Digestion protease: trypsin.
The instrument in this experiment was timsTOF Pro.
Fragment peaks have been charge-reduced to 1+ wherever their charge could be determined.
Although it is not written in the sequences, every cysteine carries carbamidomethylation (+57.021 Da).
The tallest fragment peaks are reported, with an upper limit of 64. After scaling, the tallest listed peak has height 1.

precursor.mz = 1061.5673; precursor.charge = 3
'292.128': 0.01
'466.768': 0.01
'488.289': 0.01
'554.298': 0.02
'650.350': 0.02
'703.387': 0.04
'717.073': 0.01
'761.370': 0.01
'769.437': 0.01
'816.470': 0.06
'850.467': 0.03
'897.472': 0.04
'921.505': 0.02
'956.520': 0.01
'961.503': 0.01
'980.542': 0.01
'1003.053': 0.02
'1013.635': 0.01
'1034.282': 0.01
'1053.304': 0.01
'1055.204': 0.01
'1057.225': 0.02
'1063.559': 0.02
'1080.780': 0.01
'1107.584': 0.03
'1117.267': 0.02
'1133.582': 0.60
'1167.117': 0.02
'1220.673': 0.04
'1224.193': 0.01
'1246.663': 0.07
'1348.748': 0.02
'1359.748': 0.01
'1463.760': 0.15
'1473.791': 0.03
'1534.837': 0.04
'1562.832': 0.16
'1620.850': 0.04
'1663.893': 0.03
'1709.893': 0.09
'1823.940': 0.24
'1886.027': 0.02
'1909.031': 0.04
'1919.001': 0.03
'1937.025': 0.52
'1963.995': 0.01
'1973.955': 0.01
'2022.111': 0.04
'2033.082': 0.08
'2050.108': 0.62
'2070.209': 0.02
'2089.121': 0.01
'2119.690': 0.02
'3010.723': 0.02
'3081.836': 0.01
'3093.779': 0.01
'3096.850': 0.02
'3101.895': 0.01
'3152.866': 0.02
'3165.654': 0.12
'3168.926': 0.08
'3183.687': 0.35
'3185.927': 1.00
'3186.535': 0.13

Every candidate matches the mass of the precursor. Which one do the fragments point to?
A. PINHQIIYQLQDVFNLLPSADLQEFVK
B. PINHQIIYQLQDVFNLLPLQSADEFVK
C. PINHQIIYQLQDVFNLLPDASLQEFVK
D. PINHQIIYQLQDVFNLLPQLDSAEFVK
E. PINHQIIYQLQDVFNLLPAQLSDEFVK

It's C: PINHQIIYQLQDVFNLLPDASLQEFVK. b and y ions matched to peaks: 18 for A, 17 for B, 20 for C, 17 for D and 17 for E.

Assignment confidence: very high, 99%
Ions assigned: 292.128 [int(YQ)]; 488.289 [int(FNLL)]; 554.298 [b9++]; 650.350 [y5]; 703.387 [b6]; 816.470 [b7]; 850.467 [y7]; 921.505 [y8]; 1107.584 [b9]; 1133.582 [y10]; 1167.117 [b20++]; 1220.673 [b10]; 1246.663 [y11]; 1359.748 [y12]; 1463.760 [b12]; 1473.791 [y13]; 1534.837 [a13]; 1562.832 [b13]; 1620.850 [y14]; 1709.893 [b14]; 1823.940 [b15]; 1909.031 [a16]; 1919.001 [b16-H2O]; 1937.025 [b16]; 2022.111 [a17]; 2033.082 [b17-NH3]; 2050.108 [b17]